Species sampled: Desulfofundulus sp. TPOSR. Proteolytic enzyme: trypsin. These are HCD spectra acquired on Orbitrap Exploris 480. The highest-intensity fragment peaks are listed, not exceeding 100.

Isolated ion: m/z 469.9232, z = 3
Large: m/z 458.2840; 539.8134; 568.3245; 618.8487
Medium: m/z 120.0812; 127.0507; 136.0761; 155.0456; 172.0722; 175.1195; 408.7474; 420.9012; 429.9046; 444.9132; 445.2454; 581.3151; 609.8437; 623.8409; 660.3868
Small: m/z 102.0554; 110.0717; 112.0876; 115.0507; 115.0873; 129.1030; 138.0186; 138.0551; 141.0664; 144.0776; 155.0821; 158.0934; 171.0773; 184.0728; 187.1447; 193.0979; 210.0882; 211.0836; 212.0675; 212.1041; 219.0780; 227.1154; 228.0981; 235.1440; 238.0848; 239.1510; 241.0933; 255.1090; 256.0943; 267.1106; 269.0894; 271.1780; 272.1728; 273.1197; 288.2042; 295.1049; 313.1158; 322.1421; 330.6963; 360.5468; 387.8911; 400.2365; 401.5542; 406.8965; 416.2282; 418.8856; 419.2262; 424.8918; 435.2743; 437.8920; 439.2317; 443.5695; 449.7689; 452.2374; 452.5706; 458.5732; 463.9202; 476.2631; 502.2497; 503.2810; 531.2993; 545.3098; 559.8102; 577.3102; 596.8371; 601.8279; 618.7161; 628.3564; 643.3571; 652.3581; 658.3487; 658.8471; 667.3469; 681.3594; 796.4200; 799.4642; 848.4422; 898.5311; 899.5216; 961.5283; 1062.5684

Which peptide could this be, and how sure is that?
* GNTGYVRPQFIR	confident, 99%

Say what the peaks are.
175.1195 -> y(1), 288.2042 -> y(2), 435.2743 -> y(3), 660.3868 -> y(5), 330.6963 -> y(5)++, 408.7474 -> y(6)++, 458.2840 -> y(7)++, 539.8134 -> y(8)++, 568.3245 -> y(9)++, 618.8487 -> y(10)++, 172.0722 -> b(2), 273.1197 -> b(3), 158.0934 -> y(1)-NH3, 271.1780 -> y(2)-NH3, 643.3571 -> y(5)-NH3, 799.4642 -> y(6)-NH3, 400.2365 -> y(6)-NH3++, 898.5311 -> y(7)-NH3, 449.7689 -> y(7)-NH3++, 531.2993 -> y(8)-NH3++, 559.8102 -> y(9)-NH3++, 609.8437 -> y(10)-H2O++, 155.0456 -> b(2)-NH3, 255.1090 -> b(3)-H2O, 256.0943 -> b(3)-NH3, 313.1158 -> b(4)-NH3, 144.0776 -> a(2), 463.9202 -> parent-H2O+++, 322.1421 -> internal TGY, 476.2631 -> internal GYVR, 112.0876 -> imm(R-NH3), 120.0812 -> imm(F), 136.0761 -> imm(Y)

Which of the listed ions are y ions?
y1, y2, y3, y5, y6, y7, y8, y9 and y10.

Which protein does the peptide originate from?
Ferredoxin (SAMN02745219_02238, A0A1M6I7X9, Desulfofundulus thermosubterraneus), residues 51 to 62.